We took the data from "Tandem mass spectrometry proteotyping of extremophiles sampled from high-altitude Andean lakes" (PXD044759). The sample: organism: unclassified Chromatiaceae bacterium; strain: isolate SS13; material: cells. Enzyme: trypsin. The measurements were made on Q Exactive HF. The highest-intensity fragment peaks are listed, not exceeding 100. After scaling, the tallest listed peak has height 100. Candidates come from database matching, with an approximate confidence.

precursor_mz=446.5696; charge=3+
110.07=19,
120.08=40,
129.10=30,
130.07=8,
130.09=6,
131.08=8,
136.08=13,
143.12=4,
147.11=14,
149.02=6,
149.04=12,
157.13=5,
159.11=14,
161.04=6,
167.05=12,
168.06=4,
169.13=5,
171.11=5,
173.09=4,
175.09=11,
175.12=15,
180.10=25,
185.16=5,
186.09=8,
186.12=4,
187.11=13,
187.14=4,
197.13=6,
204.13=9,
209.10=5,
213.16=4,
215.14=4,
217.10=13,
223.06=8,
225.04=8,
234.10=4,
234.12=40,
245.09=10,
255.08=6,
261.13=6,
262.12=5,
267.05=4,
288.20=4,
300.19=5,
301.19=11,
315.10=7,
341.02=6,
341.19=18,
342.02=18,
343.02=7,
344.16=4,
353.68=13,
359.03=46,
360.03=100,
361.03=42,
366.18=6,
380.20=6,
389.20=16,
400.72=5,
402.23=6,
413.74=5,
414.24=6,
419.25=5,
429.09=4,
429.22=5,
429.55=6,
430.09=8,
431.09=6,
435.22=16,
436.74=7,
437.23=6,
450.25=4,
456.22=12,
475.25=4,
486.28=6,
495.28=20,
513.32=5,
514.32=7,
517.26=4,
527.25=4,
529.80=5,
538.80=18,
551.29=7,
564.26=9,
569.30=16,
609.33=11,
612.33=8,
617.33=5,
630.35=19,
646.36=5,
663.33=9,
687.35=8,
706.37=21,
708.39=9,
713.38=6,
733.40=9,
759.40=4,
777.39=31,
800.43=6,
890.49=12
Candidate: NFSVIAHIDHGK
Certainty: 0.99
Molecular formula: C60H92N18O17 | Theoretical neutral mass: 1336.6888 Da | Precursor error: -1.4 ppm
What each peak is: 110.07 -> imm H, 120.08 -> imm F, 129.10 -> y(1)-H2O, 130.09 -> y(1)-NH3, 147.11 -> y(1), 186.12 -> y(2)-H2O, 187.11 -> y(2)-NH3, 204.13 -> y(2), 234.12 -> a(2), 245.09 -> b(2)-NH3, 262.12 -> b(2), 300.19 -> int(SVI), 341.19 -> y(3), 353.68 -> y(6)^2, 366.18 -> int(HID), 380.20 -> y(7)-H2O^2, 389.20 -> y(7)^2, 436.74 -> y(8)-H2O^2, 456.22 -> y(4), 486.28 -> y(9)-H2O^2, 495.28 -> y(9)^2, 529.80 -> y(10)-H2O^2, 538.80 -> y(10)^2, 551.29 -> y(5)-H2O, 569.30 -> y(5), 612.33 -> y(11)^2, 706.37 -> y(6), 759.40 -> y(7)-H2O, 777.39 -> y(7), 890.49 -> y(8)